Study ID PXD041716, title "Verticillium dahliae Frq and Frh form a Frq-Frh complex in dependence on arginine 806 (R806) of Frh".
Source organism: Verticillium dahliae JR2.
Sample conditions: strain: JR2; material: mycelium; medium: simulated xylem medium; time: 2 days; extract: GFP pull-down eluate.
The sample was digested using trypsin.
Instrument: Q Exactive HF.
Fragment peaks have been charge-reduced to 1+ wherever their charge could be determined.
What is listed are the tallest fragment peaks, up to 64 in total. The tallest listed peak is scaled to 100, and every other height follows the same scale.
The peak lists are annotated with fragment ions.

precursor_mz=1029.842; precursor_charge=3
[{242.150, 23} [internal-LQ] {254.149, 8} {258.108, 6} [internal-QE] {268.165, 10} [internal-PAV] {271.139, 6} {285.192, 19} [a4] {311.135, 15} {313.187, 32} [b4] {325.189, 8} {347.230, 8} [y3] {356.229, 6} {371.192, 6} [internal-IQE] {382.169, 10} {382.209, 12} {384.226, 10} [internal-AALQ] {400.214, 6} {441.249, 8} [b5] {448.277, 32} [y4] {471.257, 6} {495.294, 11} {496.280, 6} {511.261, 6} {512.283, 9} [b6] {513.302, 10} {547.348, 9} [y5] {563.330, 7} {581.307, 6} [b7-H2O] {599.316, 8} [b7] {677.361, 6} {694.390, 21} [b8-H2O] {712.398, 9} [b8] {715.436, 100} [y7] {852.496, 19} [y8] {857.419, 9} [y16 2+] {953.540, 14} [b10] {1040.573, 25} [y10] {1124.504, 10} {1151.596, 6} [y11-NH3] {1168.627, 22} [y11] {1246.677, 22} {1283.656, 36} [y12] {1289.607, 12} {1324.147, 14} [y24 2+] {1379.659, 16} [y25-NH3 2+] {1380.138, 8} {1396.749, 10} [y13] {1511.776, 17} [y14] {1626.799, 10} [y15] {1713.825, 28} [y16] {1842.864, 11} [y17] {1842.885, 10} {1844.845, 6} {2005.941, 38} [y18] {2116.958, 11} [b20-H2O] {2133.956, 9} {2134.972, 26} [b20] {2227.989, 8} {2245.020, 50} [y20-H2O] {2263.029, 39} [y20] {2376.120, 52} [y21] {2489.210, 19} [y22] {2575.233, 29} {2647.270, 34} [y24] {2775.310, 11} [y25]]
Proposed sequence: GAALQASLIQEYESDDIDQSTHPAVTTVK
ID confidence: confident, 98%
Alternative assignments: none
Modified residues: none
Chemical formula: C132H211N35O50
Explained intensity: 78%
Bonds covered: 22 of 28
Observed mass: 3086.504 Da